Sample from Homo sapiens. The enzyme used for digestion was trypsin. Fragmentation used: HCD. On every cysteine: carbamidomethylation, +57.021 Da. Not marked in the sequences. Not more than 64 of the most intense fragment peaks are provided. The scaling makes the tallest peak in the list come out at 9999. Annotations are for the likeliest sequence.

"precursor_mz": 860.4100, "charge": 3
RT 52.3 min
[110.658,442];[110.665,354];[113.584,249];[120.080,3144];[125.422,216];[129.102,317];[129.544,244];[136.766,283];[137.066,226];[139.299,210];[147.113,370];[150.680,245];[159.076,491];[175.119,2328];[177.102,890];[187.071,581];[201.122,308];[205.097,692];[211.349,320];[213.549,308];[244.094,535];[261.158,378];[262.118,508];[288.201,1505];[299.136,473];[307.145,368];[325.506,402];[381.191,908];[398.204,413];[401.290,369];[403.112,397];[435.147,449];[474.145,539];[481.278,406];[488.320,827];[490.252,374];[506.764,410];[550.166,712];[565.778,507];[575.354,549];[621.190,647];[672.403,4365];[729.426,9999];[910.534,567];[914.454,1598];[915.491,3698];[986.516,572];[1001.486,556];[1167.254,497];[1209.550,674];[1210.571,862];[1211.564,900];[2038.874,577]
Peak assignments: y1 +R at 175.119; y2 +I at 288.201; y3 +L at 401.290; y4 +S at 488.320; y5 +S at 575.354; y6 +P at 672.403; y7 +G at 729.426; y9 +GE at 915.491; y10 +A at 986.516; y24(2+) at 1210.571; b2 +TG at 159.076; b4-H2O at 299.136; b5-H2O at 398.204; int FG-CO at 177.102; int DA at 187.071; int TV at 201.122; int FG at 205.097; int DQ at 244.094; int LF at 261.158; int GDDD at 403.112; Imm-F at 120.080
Match: TGGTVSDQALLFGDDDAGEGPSSLIR isolated at M+1 (0.85); else TGGTVSDQ(+0.98)ALLFGDDDAGEGPSSLIR (0.05)
Either deamidation, or the instrument picked a heavier isotope.
Modifications: none
Elemental formula: C108H172N30O43
Bonds covered: 10 of 25
Protein match: ATP-dependent RNA helicase DDX24 (DDX24, Q9GZR7)
Residues: 321-346
Organism: Homo sapiens
Stretches of unproven order: T1-G2, G3-D16, G18-E19